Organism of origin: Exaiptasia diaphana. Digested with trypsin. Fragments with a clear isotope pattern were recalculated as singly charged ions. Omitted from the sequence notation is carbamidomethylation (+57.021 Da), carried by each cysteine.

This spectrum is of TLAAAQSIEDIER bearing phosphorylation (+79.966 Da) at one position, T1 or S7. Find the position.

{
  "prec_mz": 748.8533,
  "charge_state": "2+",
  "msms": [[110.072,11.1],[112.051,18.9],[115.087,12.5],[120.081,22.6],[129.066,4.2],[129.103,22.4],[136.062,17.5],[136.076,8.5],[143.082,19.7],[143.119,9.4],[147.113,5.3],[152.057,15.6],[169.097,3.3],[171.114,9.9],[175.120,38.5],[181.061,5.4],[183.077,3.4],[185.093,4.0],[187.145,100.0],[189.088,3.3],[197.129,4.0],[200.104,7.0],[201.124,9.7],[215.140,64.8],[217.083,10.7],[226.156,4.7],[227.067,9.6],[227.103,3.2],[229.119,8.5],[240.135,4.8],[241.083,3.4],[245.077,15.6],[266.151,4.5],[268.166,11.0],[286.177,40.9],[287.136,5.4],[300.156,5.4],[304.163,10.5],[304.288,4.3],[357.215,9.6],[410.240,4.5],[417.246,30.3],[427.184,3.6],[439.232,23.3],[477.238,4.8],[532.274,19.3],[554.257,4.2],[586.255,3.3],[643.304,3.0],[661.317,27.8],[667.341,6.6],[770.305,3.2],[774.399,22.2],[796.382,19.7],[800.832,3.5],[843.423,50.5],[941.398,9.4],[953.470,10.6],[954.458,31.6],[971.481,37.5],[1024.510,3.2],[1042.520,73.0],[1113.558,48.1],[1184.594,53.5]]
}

The observation of b2 at 215.140, b3 at 286.177 and b4 at 357.215 is consistent with S7 and inconsistent with T1. The modification is placed on S7, which gives TLAAAQS[Phospho]IEDIER.

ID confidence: 0.99
Ions assigned: int AA-CO = 115.09, int AA = 143.08, y1 = 175.12, a2 = 187.15, b2-H2O = 197.13, int AQ = 200.10, int DI-CO = 201.12, b2 = 215.14, int ED-CO = 217.08, int ED-H2O = 227.07, int DI = 229.12, int ED = 245.08, b3-H2O = 268.17, b3 = 286.18, y2-NH3 = 287.14, y2 = 304.16, b4 = 357.22, b5-H2O = 410.24, y3 = 417.25, y4 = 532.27, y5-H2O = 643.30, y5 = 661.32, y6 = 774.40, y7-H3PO4 = 843.42, y7 = 941.40, y8-H3PO4 = 971.48, y9-H3PO4 = 1042.52, y10-H3PO4 = 1113.56, y11-H3PO4 = 1184.59